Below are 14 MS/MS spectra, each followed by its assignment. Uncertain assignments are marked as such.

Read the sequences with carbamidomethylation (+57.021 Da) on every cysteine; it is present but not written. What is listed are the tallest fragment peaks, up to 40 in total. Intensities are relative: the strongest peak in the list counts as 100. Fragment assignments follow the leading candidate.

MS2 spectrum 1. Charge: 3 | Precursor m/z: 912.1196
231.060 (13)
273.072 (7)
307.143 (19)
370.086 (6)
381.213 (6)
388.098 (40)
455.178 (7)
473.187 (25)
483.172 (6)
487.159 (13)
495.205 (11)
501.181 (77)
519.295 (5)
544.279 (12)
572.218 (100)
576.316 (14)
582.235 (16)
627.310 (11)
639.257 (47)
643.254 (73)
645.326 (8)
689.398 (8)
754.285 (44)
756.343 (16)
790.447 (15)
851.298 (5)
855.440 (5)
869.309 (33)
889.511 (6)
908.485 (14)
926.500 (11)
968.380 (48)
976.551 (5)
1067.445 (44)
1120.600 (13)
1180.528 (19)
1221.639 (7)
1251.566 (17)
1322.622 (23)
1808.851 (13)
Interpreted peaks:
y4 519.295
y5 576.316
y6 689.398
y7 790.447
y8 889.511
y9 976.551
y11 1120.600
y12 1221.639
y18 1808.851
b6 645.326
b9 926.500
b6-H2O 627.310
b9-H2O 908.485
Best hit: TPPSVYPLAPGCGDTTGSSVTLGCLVK
Estimated probability: 0.90
Elemental formula: C118H192N30O40S2
Share of listed intensity explained: 15%
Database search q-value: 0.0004
Precursor neutral mass: 2733.337 Da

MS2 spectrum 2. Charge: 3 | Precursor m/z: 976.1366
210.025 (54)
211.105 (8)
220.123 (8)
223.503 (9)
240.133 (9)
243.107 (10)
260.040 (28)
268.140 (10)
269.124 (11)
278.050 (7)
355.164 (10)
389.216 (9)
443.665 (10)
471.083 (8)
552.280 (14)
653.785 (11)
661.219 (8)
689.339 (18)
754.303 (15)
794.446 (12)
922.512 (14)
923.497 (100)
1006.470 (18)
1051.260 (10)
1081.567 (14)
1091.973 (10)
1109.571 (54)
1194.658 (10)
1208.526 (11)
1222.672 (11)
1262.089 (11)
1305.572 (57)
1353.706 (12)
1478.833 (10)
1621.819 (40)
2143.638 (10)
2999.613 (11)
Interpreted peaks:
y3 389.216
y4 552.280
y5 689.339
y8 1006.470
y10 1208.526
y11 1305.572
b7 794.446
b8 923.497
b9 1109.571
b10 1222.672
b14 1621.819
b2-H2O 268.140
b2-NH3 269.124
b4-NH3^2 240.133
Best hit: Q(+0.98)RPIQGLEWIGNIDPSDSETHYNQK
Estimated probability: 0.70
Competing matches: QRPIQ(+0.98)GLEWIGNIDPSDSETHYNQK (0.20)
Same sequence; the site is what is uncertain.
Precursor neutral mass: 2925.388 Da

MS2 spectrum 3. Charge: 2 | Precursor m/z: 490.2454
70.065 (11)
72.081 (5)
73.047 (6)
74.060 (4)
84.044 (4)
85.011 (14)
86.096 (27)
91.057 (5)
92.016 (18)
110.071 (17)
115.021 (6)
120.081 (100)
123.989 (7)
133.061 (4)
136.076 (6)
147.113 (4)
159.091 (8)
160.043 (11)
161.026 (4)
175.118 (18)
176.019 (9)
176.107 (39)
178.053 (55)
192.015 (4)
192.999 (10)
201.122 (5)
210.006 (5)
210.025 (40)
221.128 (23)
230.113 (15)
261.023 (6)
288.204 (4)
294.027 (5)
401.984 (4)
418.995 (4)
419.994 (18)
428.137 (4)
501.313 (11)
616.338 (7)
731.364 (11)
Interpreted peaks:
y1 175.118
y2 288.204
y4 501.313
y5 616.338
y6 731.364
a2 221.128
imm. V 72.081
imm. T 74.060
imm. L/I 86.096
imm. F 120.081
Best hit: FTDDNVLR
Estimated probability: 0.85
Elemental formula: C42H66N12O15
Share of listed intensity explained: 37%
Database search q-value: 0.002
Precursor neutral mass: 978.476 Da

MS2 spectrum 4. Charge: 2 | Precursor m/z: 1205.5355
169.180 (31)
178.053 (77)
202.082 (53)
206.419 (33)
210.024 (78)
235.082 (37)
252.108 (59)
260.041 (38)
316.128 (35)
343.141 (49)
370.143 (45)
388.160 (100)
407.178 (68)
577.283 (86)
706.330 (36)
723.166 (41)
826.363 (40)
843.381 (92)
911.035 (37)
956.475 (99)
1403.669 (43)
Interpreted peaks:
y3 407.178
y5 577.283
y6 706.330
y7 843.381
y8 956.475
y12 1403.669
b2 202.082
b3 388.160
y2-H2O 252.108
y7-NH3 826.363
int. WE 316.128
Best hit: SNWEAGNTFTCSVLHEGLHNH
Estimated probability: 0.90
Elemental formula: C103H148N32O34S
Share of listed intensity explained: 60%
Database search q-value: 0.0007
Precursor neutral mass: 2409.056 Da

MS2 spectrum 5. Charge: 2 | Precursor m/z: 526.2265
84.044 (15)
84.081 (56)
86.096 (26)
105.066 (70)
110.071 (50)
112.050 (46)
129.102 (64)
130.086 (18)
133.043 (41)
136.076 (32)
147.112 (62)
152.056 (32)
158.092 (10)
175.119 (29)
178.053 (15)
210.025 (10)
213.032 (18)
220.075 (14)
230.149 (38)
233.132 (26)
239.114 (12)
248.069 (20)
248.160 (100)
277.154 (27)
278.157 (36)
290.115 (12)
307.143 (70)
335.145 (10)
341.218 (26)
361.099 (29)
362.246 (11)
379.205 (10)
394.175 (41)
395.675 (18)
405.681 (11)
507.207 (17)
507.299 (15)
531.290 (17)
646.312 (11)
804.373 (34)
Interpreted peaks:
y1 175.119
y4 531.290
y5 646.312
y7 804.373
b2 248.069
y1-NH3 158.092
y7-NH3^2 394.175
a2 220.075
imm. E-H2O 84.044
imm. C(cam) 133.043
Best hit: SCSADEVQR
Estimated probability: 0.70
Precursor neutral mass: 1050.438 Da

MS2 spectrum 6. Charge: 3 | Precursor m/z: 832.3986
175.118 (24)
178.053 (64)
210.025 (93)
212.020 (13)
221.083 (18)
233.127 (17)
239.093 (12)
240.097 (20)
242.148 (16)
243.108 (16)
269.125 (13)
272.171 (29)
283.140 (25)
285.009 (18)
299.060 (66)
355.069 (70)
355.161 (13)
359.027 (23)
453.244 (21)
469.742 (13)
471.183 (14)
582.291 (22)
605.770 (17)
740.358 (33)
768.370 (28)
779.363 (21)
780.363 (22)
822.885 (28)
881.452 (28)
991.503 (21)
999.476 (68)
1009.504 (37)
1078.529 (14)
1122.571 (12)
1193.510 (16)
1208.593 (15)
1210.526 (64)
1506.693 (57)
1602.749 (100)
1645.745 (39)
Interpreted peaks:
y6 740.358
y11 1210.526
y11^2 605.770
y14^2 779.363
y19^2 1078.529
b3 283.140
b5 453.244
b6 582.291
b7 768.370
b8 881.452
b10 1009.504
y11-NH3 1193.510
b10-H2O 991.503
int. IGA 242.148
int. GQG 243.108
int. PGN 269.125
int. PGNSD 471.183
Best hit: PGQGLEWIGAIYPGNSDTSYNQK
Estimated probability: 0.90
Elemental formula: C111H163N29O37
Share of listed intensity explained: 33%
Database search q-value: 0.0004
Precursor neutral mass: 2494.174 Da

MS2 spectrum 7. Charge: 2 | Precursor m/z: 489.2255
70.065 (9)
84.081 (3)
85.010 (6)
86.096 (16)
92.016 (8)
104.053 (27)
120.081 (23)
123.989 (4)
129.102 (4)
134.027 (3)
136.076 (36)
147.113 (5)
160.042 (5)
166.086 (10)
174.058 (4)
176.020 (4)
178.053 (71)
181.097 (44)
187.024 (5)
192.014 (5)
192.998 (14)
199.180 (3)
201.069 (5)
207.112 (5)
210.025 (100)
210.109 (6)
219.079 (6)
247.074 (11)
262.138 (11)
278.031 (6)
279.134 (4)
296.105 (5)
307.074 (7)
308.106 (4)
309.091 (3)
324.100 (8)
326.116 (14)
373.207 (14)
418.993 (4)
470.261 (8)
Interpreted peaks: no ion series assigned
Best hit: no reliable match
Precursor neutral mass: 976.436 Da

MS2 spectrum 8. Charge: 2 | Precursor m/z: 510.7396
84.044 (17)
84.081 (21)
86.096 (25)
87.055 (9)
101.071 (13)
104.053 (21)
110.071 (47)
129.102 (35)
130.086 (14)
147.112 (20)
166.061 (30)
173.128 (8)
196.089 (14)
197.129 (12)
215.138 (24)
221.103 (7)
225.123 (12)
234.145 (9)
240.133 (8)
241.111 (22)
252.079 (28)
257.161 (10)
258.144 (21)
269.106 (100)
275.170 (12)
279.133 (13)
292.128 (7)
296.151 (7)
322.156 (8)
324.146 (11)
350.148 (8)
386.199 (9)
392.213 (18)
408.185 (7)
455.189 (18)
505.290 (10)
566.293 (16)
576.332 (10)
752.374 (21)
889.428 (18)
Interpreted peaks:
y1 147.112
y2 275.170
y4 566.293
y5 752.374
y6 889.428
b2 269.106
b3 455.189
y1-H2O 129.102
y1-NH3 130.086
y2-H2O 257.161
y2-NH3 258.144
y3-NH3 386.199
a2 241.111
int. YQ 292.128
int. HW-CO 296.151
int. WY-CO 322.156
int. HW 324.146
int. WY 350.148
imm. Q-NH3 84.044
imm. K-NH3 84.081
imm. Q 101.071
imm. M 104.053
imm. H 110.071
Best hit: MHWYQQK
Estimated probability: 0.99
Elemental formula: C47H65N13O11S
Share of listed intensity explained: 66%
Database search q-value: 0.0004
Precursor neutral mass: 1019.465 Da

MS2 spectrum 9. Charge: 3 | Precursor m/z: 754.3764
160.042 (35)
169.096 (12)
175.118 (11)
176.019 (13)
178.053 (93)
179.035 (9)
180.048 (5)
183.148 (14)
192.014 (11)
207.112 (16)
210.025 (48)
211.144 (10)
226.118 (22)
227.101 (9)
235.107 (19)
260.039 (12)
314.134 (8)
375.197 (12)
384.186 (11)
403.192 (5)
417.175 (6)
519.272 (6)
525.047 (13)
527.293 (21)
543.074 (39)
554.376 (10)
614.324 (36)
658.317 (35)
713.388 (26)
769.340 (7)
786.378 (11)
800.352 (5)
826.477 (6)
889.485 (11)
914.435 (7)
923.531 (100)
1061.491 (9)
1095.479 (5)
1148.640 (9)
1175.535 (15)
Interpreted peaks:
y1 175.118
y5 527.293
y6 614.324
y7 713.388
y8 826.477
y9 923.531
y11 1148.640
b5 417.175
b9 800.352
y4-NH3^2 207.112
int. PES 314.134
int. QPAS 384.186
Best hit: SGSGQPASQPESPQPLVSPAPSR
Estimated probability: 0.90
Elemental formula: C95H153N29O35
Share of listed intensity explained: 34%
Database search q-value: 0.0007
Precursor neutral mass: 2260.107 Da

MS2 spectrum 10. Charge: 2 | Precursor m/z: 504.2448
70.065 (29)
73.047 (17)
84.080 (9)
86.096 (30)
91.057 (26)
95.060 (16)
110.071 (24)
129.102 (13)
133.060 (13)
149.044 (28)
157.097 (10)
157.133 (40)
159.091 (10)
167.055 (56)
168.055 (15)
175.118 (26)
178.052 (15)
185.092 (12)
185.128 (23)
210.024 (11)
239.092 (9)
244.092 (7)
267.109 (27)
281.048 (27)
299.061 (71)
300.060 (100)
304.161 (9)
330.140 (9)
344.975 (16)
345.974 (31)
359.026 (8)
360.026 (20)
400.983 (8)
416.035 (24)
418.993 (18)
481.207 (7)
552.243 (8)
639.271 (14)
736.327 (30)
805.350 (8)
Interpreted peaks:
y4 481.207
y5 552.243
y6 639.271
y7 736.327
b2 185.128
y1-H2O 129.102
y8-H2O 805.350
a2 157.133
imm. P 70.065
imm. K-NH3 84.080
imm. L/I 86.096
Best hit: ALSPSASSCK
Estimated probability: 0.95
Elemental formula: C40H70N12O16S
Share of listed intensity explained: 24%
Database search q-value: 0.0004
Precursor neutral mass: 1006.475 Da

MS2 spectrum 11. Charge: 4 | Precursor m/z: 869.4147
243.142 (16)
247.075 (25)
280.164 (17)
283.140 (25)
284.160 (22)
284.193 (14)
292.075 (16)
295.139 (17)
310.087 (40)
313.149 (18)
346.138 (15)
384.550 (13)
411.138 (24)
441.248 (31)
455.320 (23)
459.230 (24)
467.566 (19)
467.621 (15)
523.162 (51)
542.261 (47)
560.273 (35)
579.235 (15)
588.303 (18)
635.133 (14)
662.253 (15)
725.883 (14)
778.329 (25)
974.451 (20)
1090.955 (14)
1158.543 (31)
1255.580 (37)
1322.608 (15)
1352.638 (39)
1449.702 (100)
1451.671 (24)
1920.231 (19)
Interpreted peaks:
y6 778.329
y8 974.451
y10 1158.543
y11 1255.580
y12 1352.638
y13 1449.702
b2 247.075
b6-H2O 662.253
int. SPV 284.160
int. PTN-H2O 295.139
int. PTN 313.149
Best hit: MDAQSFLEAAASTNFPTNKPPPPSPVVQDECK isolated at M+1
Estimated probability: 0.60
Precursor neutral mass: 3473.630 Da (M+1 peak)

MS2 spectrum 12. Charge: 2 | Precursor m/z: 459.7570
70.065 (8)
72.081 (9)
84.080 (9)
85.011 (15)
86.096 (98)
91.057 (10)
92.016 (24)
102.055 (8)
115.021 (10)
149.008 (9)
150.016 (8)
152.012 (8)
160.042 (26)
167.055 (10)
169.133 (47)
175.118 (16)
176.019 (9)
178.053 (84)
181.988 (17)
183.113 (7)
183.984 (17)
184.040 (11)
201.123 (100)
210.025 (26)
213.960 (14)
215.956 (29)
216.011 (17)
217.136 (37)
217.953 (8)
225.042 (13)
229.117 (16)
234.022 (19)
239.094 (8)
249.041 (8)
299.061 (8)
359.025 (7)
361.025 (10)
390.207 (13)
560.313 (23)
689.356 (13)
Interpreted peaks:
a2 217.136
imm. K-NH3 84.080
imm. L/I 86.096
Best hit: IMAASLGQK
Estimated probability: 0.50
Precursor neutral mass: 917.499 Da

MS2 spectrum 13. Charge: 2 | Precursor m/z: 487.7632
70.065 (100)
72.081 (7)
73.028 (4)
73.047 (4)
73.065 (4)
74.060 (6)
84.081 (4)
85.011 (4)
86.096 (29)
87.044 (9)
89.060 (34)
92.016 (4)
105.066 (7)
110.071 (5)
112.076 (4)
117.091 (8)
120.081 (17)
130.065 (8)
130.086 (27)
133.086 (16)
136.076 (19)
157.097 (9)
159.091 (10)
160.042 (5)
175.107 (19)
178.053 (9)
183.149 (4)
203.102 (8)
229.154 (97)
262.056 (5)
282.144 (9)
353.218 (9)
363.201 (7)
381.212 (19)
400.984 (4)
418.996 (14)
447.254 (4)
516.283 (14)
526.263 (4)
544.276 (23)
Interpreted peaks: no ion series assigned
Best hit: no confident match
Precursor neutral mass: 973.512 Da

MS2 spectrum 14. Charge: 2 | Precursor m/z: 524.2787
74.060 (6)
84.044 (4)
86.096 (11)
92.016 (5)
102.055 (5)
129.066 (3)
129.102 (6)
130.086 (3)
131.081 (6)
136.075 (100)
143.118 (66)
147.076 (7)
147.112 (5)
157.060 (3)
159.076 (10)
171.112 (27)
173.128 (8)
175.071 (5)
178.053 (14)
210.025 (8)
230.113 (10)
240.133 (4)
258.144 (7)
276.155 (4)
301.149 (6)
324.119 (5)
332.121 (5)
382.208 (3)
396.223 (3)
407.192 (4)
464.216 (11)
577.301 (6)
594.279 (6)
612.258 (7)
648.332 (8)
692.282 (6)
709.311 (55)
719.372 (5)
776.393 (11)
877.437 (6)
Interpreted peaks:
y1 147.112
y2 276.155
y3 407.192
y4 464.216
y5 577.301
y6 648.332
y7 719.372
y8 776.393
y9 877.437
b2 171.112
y1-H2O 129.102
y1-NH3 130.086
y2-H2O 258.144
b5-H2O 382.208
a2 143.118
int. TGA 230.113
int. TGAA 301.149
imm. T 74.060
imm. E-H2O 84.044
imm. L/I 86.096
imm. E 102.055
Best hit: AVTGAALGMEK
Estimated probability: 0.99
Elemental formula: C44H78N12O15S
Share of listed intensity explained: 45%
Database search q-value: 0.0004
Precursor neutral mass: 1046.543 Da

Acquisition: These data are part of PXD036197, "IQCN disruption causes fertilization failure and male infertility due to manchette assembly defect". Sampled organism(s): Mus musculus. Digested with trypsin. MS/MS acquired on Q Exactive HF. Fragment peaks have been charge-reduced to 1+ wherever their charge could be determined.